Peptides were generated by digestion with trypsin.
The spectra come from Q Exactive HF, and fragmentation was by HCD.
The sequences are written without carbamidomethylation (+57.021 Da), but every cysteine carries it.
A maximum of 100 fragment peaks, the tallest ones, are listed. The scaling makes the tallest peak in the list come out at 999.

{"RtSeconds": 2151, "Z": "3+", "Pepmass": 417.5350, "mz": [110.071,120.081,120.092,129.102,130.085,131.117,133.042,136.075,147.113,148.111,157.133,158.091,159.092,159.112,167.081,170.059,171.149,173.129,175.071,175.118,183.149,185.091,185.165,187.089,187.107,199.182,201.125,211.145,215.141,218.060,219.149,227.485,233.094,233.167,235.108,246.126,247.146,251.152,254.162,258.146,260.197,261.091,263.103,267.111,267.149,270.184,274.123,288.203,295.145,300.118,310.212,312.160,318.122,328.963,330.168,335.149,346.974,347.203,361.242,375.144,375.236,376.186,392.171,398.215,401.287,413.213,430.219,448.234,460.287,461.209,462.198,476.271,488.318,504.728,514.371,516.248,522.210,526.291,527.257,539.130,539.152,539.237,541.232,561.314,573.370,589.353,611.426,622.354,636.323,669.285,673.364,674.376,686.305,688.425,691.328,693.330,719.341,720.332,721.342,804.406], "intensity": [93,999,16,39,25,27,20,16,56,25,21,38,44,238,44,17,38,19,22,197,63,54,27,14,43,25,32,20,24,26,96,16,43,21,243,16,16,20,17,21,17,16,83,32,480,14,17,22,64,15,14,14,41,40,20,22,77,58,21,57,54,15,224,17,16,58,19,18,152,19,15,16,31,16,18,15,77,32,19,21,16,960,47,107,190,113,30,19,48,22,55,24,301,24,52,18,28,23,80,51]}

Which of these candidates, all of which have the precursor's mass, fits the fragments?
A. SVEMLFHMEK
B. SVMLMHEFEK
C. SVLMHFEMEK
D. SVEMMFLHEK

D
For the b and y ions, the match counts are 4 for A, 2 for B, 2 for C and 6 for D.

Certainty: very strong, 98%
Labelled peaks: 147.113 [y(1)] | 413.213 [y(3)] | 526.291 [y(4)] | 673.364 [y(5)] | 804.406 [y(6)] | 187.107 [b(2)] | 129.102 [y(1)-H2O] | 130.085 [y(1)-NH3] | 258.146 [y(2)-H2O] | 159.112 [a(2)] | 398.215 [int(FLH)] | 527.257 [int(FLHE)] | 110.071 [Imm-H] | 120.081 [Imm-F]